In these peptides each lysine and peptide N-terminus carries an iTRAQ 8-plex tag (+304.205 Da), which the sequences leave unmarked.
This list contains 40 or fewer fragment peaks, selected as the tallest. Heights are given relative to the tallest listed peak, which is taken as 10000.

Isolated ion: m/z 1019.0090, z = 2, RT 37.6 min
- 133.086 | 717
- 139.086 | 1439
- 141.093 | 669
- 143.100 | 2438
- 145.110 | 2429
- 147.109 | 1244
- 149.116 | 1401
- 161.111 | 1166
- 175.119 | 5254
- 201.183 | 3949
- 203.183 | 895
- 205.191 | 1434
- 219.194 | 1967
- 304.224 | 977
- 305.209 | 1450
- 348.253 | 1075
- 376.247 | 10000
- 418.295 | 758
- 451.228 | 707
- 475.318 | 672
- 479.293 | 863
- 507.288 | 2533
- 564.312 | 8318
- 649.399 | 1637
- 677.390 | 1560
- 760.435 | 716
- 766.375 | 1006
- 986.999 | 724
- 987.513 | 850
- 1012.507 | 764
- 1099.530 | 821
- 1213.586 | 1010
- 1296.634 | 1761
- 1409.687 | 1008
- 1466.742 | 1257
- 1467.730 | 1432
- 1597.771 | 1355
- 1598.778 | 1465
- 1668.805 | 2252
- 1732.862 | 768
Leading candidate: AMGIM[+15.9949]NSFVSDIFER (prob. 0.99)
Modifications: oxidation on M5; Theoretical neutral mass: 2036.0014 Da; Precursor error: +1.0 ppm; Matched intensity: 55%; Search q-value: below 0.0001; Measured neutral mass: 2036.003 Da
What each peak is: [(175.119, "y1"), (348.253, "a1"), (376.247, "b1"), (451.228, "y3"), (479.293, "a2"), (507.288, "b2"), (564.312, "b3"), (649.399, "a4"), (677.390, "b4"), (760.435, "b5-CH4SO"), (766.375, "y6"), (986.999, "p-CH4SO++"), (1012.507, "y8"), (1099.530, "y9"), (1213.586, "y10"), (1597.771, "y14-CH4SO"), (1598.778, "y14-CH4SO isotope")]

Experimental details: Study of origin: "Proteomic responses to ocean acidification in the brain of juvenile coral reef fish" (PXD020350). The biological material was derived from Acanthochromis polyacanthus. Experimental condition: material: whole brain; time: juvenile, 5 weeks old; extract: protein, tryptic peptides, SCX fractionated; mixed channels: control and elevated CO2 (short-term, long-term, inter-generational) for sensitive and tolerant parental phenotypes. Proteins were proteolysed with trypsin. The measurements were made on Q Exactive HF.